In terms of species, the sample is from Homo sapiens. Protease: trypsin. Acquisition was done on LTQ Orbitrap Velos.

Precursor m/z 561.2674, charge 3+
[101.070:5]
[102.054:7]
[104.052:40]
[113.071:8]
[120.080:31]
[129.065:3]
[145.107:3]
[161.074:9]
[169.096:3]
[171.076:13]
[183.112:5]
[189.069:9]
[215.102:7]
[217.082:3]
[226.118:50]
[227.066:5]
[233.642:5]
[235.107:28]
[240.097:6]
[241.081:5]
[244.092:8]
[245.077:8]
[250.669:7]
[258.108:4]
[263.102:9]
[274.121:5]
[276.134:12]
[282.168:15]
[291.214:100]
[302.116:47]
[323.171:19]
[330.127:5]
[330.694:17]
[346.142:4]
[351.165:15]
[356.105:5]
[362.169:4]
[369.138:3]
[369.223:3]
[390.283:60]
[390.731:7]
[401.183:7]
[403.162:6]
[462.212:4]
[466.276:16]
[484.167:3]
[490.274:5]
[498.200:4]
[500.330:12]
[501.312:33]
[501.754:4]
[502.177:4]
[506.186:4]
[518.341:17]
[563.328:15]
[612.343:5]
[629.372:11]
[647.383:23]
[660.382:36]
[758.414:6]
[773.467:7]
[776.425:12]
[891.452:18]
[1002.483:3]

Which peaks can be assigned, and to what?
y1 +K[+144.1021]	291.21
y2 +V	390.28
y3 +Q	518.34
y4 +E	647.38
y5 +E	776.43
y6 +D	891.45
b2 +[+42.0106]-AG	171.08
b3 +M	302.12
b4 +V	401.18
y3-18	500.33
y3-17	501.31
y4-18	629.37
y5-18	758.41
y7-17	1002.48
b5-18	498.20
a3	274.12
internal-GM-28	161.07
internal-GM	189.07
internal-VD	215.10
internal-DE-28	217.08
internal-DE-18	227.07
internal-DF-28	235.11
internal-EQ-18	240.10
internal-QD	244.09
internal-DE	245.08
internal-EQ	258.11
internal-DF	263.10
internal-FQ	276.13
internal-MVD	346.14
internal-VDF	362.17
internal-GMVD	403.16
internal-QDEE	502.18
internal-DFQD	506.19
imm(Q)	101.07
imm(E)	102.05
imm(M)	104.05
imm(F)	120.08

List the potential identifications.
[+42.0106]-AGMVDFQDEEQVK[+144.1021]
Match probability: 99%
Lower-ranked matches: nothing close

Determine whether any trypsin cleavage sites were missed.
Missed cleavages: none.

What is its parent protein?
Cytochrome c oxidase assembly factor 7 (COA7, Q96BR5), residues 2 to 14.